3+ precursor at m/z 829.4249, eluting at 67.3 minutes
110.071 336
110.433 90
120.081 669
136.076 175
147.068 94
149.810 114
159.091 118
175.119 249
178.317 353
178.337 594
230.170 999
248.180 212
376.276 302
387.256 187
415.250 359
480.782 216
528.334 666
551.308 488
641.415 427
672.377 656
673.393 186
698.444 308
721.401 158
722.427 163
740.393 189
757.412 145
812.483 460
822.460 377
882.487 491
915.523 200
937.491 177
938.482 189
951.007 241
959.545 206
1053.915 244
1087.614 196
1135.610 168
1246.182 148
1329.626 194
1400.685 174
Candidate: (tmt)-GQIIGNFQAFDEDTGLPAHAR [0.99]
Modifications: a TMT 6/10/11-plex tag on the N-terminus
Precursor mass error: -1.0 ppm
Intensity explained: 53%
Backbone bonds with an ion: 12 of 20
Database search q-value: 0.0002
Protein match: Desmoglein-2 (DSG2, Q14126)
Measured neutral mass: 2485.253 Da
Identified fragments: 175.12 is y1, 551.31 is y5, 721.40 is y7, 822.46 is y8, 937.49 is y9, 415.25 is b2, 528.33 is b3, 641.42 is b4, 698.44 is b5, 812.48 is b6, 959.55 is b7, 1087.61 is b8, 387.26 is a2, 110.07 is Imm-H, 120.08 is Imm-F, 230.17 is intact tag

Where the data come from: Organism of origin: Homo sapiens. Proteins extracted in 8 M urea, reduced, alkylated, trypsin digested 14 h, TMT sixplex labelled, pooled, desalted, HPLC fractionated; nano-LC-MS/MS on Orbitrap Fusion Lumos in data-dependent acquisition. Sample conditions: material: cultured cells. Digest: trypsin. Fragmentation was carried out by HCD, with Orbitrap Fusion Lumos as the instrument.